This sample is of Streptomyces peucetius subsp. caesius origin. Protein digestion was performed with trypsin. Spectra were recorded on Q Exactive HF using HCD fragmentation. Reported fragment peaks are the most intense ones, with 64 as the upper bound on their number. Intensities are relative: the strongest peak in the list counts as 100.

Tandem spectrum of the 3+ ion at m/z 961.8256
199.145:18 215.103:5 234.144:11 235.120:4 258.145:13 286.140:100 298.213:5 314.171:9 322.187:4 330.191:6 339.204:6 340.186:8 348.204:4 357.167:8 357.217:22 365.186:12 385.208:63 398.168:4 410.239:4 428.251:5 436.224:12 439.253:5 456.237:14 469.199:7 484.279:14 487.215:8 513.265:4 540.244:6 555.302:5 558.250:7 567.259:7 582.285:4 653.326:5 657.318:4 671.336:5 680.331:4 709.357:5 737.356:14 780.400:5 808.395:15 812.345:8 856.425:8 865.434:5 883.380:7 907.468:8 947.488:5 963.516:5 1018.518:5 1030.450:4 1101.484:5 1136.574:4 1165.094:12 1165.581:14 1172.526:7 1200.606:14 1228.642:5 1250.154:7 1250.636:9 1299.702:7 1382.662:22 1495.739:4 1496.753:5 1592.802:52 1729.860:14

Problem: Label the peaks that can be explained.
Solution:
234.144	y2
365.186	y3
436.224	y4
567.259	y5
812.345	y7
883.380	y8
1030.450	y9
1101.484	y10
1172.526	y11
1382.662	y13
1495.739	y14
1592.802	y15
1729.860	y16
865.434	y16(2+)
1136.574	y22(2+)
1165.094	y23(2+)
1200.606	y24(2+)
286.140	b3
385.208	b4
484.279	b5
398.168	y7-17(2+)
856.425	y16-18(2+)
258.145	a3
199.145	int(VV)
215.103	int(DV)
235.120	int(HP)
298.213	int(VVV)
314.171	int(DVV)
322.187	int(AIH)
348.204	int(IHP)
1496.753	y14+i

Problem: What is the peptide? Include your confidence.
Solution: ADVVVAGGTEAAIHPLPIAAFANMMAMSK (almost certain, 99%)

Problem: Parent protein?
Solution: 3-oxoacyl-[acyl-carrier-protein] synthase 2 (OGH68_10895, A0ABY6I6U0), residues 189 to 217.